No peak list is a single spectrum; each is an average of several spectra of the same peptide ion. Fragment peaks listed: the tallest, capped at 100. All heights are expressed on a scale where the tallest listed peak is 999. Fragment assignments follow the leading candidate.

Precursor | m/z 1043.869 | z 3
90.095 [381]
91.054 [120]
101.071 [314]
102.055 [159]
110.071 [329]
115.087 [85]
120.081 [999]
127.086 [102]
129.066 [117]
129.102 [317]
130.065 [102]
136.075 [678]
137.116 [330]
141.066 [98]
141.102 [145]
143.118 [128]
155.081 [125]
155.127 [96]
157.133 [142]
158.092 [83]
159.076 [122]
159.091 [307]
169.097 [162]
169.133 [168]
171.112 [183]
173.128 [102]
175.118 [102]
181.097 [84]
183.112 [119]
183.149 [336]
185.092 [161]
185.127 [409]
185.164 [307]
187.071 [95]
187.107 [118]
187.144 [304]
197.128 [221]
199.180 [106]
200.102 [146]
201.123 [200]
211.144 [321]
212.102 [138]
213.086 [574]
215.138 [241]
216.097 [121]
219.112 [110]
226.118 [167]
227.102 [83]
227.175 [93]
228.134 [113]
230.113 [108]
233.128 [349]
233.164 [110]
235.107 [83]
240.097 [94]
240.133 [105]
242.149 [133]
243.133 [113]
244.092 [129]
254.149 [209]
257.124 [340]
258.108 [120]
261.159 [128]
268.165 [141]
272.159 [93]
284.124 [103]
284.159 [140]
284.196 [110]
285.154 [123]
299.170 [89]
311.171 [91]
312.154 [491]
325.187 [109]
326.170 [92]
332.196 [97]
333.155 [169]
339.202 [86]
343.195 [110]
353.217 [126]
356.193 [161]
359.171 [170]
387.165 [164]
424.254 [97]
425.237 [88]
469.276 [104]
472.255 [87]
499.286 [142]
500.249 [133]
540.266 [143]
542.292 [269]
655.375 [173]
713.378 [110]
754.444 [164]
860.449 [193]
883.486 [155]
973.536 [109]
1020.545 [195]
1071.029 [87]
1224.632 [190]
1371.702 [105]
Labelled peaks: imm F at 120.081, imm Y at 136.075, int PDV at 312.154, y1 at 185.127, int ANA at 257.124, imm H at 110.071, imm Q at 101.071, a2 at 185.164, y5 at 542.292, y9 at 1020.545, y11 at 1224.632, y6 at 655.375, int NAF at 333.155, y7 at 754.444, int VANA at 356.193, imm E at 102.055, y8 at 883.486, int PDVLD at 540.266, y2 at 242.149, int VAN at 285.154, b3 at 284.196, y3 at 343.195, y3-H2O at 325.187, y12 at 1371.702, b5 at 469.276, int AFL at 332.196, y3-NH3 at 326.170, int PDVL at 425.237, y19++ at 1071.029
Call: IVANAFLPYPDVLDETFGFHEVIAQTGR[Label:13C(6)15N(4)] - 90%
Explained intensity: 38%

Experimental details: Material from Escherichia coli was analysed. The spectra were recorded with HCD fragmentation.